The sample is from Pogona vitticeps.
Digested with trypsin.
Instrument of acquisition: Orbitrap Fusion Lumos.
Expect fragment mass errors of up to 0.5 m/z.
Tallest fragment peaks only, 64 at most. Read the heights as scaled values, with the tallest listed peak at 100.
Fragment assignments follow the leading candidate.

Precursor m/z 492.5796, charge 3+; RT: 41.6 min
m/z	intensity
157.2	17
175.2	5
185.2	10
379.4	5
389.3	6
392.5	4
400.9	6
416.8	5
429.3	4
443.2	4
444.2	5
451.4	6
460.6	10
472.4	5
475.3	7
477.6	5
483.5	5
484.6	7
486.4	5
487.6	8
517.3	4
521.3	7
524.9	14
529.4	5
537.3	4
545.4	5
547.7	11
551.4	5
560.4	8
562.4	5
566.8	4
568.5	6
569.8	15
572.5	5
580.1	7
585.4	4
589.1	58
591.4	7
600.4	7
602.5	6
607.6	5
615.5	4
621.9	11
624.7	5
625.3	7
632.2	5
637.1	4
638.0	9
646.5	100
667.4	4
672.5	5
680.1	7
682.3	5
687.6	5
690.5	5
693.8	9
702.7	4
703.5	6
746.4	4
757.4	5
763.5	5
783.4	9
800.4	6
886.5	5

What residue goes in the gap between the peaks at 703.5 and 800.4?
The spacing of 96.9 matches proline (P), whose residue mass is 97.1.

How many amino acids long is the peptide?
Residues: 13.

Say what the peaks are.
a2 or y1-18 = 157.2, y1 = 175.2, b2 = 185.2, y6^2 = 400.9, y3 = 460.6, y8^2 = 524.9, y9^2 = 560.4, y10^2 = 589.1, y11^2 = 646.5, y12-18^2 = 693.8, y5 = 703.5, y6-17 = 783.4, y6 = 800.4

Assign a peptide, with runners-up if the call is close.
ALDGAFTPENRER
Posterior probability: 0.99
Other candidates: n/a

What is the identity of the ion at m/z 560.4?
At m/z 560.4 the ion is y9^2, which denotes the last 9 residues (AFTPENRER), charge 2+.